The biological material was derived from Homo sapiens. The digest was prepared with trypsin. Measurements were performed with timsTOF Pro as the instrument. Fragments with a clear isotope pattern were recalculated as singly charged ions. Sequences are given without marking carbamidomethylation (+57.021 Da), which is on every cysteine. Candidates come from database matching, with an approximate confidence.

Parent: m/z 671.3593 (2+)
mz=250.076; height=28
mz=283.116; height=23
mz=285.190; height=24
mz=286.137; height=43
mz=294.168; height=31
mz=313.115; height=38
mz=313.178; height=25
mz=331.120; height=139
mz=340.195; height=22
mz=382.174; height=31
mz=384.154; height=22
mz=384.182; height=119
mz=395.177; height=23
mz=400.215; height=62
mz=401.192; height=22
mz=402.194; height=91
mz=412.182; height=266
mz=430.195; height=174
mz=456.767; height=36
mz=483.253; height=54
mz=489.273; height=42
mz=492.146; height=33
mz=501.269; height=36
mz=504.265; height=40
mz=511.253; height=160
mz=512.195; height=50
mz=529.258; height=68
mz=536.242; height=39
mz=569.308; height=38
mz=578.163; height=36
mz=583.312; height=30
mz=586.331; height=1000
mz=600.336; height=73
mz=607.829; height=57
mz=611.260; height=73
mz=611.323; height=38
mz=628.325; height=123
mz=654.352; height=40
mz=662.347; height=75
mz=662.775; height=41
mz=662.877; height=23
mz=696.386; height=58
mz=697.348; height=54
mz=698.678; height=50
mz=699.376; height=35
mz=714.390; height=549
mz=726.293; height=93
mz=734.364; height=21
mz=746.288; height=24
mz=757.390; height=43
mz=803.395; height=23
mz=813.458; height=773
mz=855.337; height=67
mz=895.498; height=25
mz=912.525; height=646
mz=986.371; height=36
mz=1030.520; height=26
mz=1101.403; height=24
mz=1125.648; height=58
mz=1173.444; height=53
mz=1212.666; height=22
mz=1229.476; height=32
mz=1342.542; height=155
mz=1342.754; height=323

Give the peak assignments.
{"y(6)": 586.331, "y(8)": 813.458, "y(9)": 912.525, "y(7)": 714.390, "b(5)-H2O": 412.182, "b(5)": 430.195, "b(6)-H2O": 511.253, "b(4)": 331.120, "b(7)": 628.325, "prec-H2O++": 662.347, "a(7)": 600.336, "b(6)": 529.258, "y(12)": 1125.648, "y(7)-H2O": 696.386, "y(5)": 489.273, "b(4)-H2O": 313.115, "y(6)-NH3": 569.308, "y(9)++": 456.767, "a(6)": 501.269, "y(9)-NH3": 895.498, "y(13)": 1212.666}

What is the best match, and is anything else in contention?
{"ESGGVVVQPGGSLR": "99%"}

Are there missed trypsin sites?
No, none.

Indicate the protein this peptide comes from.
Immunoglobulin heavy variable 3-43D (IGHV3-43D, P0DP04), residues 25 to 38; it is shared, with other genes numbering 1.

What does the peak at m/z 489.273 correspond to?
You are looking at y(5) at m/z 489.273, which corresponds to the last 5 residues (GGSLR), charge 1+.

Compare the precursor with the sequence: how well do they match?
Error -0.6 ppm vs. calculated m/z 671.3597.